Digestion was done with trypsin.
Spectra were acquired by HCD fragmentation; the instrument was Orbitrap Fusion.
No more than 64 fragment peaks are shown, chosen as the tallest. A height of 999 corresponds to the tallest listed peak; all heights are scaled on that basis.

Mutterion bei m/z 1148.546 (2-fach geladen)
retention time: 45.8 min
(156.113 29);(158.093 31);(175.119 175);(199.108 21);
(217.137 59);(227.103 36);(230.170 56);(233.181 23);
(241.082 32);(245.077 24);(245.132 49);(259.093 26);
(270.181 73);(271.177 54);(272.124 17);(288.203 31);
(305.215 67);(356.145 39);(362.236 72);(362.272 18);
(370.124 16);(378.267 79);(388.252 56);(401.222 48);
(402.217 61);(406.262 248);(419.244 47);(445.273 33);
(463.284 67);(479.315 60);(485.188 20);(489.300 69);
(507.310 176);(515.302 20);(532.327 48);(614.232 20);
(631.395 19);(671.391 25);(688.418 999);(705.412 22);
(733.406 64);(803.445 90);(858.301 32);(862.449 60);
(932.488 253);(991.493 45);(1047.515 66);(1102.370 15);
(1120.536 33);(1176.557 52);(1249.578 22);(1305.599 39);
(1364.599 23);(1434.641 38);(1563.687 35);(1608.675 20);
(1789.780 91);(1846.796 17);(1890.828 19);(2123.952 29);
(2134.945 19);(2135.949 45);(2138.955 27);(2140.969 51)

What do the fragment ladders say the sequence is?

The neutral mass of the precursor (m/z 1148.546, 2+) is 2295.077 Da.

From the C-terminus, the y series, with water plus one proton (19.018) as its origin:
y1 175.119: +156.101 = R
y2 288.203: +113.084 = L/I
y3 419.244: +131.041 = M
y4 532.327: +113.083 = L/I
y5 631.395: +99.068 = V
y6 688.418: +57.023 = G
y7 803.445: +115.027 = D
y8 932.488: +129.043 = E
y9 1047.515: +115.027 = D
y10 1176.557: +129.042 = E
y11 1305.599: +129.042 = E
y12 1434.641: +129.042 = E
y13 1563.687: +129.046 = E
y15 1789.780: +226.093 = possibly E + P
y16 1890.828: +101.048 = T
MH+ exceeds the last y ion by 405.26, corresponding to T with the terminal +304.21

The b series goes from the N-terminus, and its starting value is a proton (1.007):
b1 406.262: +405.255 = T with the terminal +304.21
b2 507.310: +101.048 = T
b4 733.406: +226.096 = possibly E + P
b5 862.449: +129.043 = E
b6 991.493: +129.044 = E
b7 1120.536: +129.043 = E
b8 1249.578: +129.042 = E
b9 1364.599: +115.021 = D
b11 1608.675: +244.076 = possibly D + E, or M(+15.99) + P

Sequence with mass gaps: (tmtpro)-TT[226.096 Da]EEEEDEDGVLMLR. Leu and Ile weigh the same, so both are written L.

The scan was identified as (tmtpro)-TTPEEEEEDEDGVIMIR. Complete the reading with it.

226.096 Da is PE, whose residues add up to 226.095.
Whole peptide: calculated 2295.075 Da, measured 2295.077.

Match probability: 99%
What each peak is:
- 158.093: y1-NH3
- 175.119: y1
- 199.108: int. TP
- 217.137: int. IM-CO
- 227.103: int. PE
- 241.082: int. EE-H2O
- 245.077: int. ED
- 245.132: int. IM
- 259.093: int. EE
- 270.181: int. GVI
- 271.177: y2-NH3
- 272.124: int. DGV
- 288.203: y2
- 305.215: whole tag
- 356.145: int. PEE
- 378.267: a1
- 401.222: int. GVIM
- 402.217: y3-NH3
- 406.262: b1
- 419.244: y3
- 479.315: a2
- 485.188: int. PEEE
- 489.300: b2-H2O
- 507.310: b2
- 515.302: y4-NH3
- 532.327: y4
- 614.232: int. PEEEE
- 631.395: y5
- 671.391: y6-NH3
- 688.418: y6
- 705.412: a4
- 733.406: b4
- 803.445: y7
- 862.449: b5
- 932.488: y8
- 991.493: b6
- 1047.515: y9
- 1120.536: b7
- 1176.557: y10
- 1249.578: b8
- 1305.599: y11
- 1364.599: b9
- 1434.641: y12
- 1563.687: y13
- 1608.675: b11
- 1789.780: y15
- 1890.828: y16